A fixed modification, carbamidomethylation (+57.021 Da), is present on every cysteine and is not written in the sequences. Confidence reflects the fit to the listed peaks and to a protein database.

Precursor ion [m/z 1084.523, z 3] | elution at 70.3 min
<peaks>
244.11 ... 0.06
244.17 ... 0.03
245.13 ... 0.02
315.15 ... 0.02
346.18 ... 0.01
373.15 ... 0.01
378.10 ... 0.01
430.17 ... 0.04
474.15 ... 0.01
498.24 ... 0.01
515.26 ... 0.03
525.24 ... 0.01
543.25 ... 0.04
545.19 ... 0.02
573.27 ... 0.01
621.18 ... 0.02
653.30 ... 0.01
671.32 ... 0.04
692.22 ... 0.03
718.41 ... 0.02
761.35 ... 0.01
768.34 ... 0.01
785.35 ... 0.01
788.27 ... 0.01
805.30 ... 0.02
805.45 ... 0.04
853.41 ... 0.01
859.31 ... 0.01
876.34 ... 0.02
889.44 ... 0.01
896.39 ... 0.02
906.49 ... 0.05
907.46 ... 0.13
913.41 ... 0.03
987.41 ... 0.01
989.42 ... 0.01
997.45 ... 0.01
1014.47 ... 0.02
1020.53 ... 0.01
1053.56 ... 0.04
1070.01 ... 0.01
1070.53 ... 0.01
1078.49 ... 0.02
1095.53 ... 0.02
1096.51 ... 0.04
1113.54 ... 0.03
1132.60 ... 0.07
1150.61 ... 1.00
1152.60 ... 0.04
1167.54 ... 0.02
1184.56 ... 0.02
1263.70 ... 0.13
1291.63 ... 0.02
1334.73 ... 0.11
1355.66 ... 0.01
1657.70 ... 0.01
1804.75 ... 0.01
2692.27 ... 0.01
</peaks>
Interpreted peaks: 244.17: y2, 718.41: y7, 805.45: y8, 906.49: y9, 1053.56: y10, 1150.61: y11, 1263.70: y12, 1334.73: y13, 1070.01: y20^2+, 244.11: b2, 315.15: b3, 430.17: b4, 543.25: b5, 671.32: b6, 785.35: b7, 913.41: b8, 1014.47: b9, 1113.54: b10, 1184.56: b11, 1657.70: b15, 1804.75: b16, 2692.27: b25, 1132.60: y11-H2O, 525.24: b5-H2O, 653.30: b6-H2O, 768.34: b7-NH3, 896.39: b8-NH3, 997.45: b9-NH3, 1095.53: b10-H2O, 1096.51: b10-NH3, 1167.54: b11-NH3, 515.26: a5, 245.13: int(PF), 346.18: int(PFT), 373.15: int(WAD), 378.10: int(DDM[Oxidation]), 474.15: int(NEDD)
Best hit: GWADLQNQTVANEDDM[Oxidation]IAIPFTSGTTSKPK - 99%
Elemental formula: C140H219N37O50S | Theoretical neutral mass: 3250.5452 Da | Explained intensity: 82% | Cleavages seen: 21 of 29 | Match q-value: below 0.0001 | From protein: Rhodanese domain-containing protein (SMACR_02292, A0A8S8ZIZ9) | Protein's organism: Sordaria macrospora | Neutral mass: 3250.547 Da | Order not fixed by the main ion series: G1-W2, N12-D15, G24-T25, T26-K28, P29-K30

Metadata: Sample origin: Sordaria macrospora. Conditions of this sample: strain: R19027 (wild type); genotype: wild type; genome: PRJNA391581; material: mycelium; time: 7 days; medium: BMM liquid medium; method: trypsin digestion, pH 8. The sample was digested using trypsin.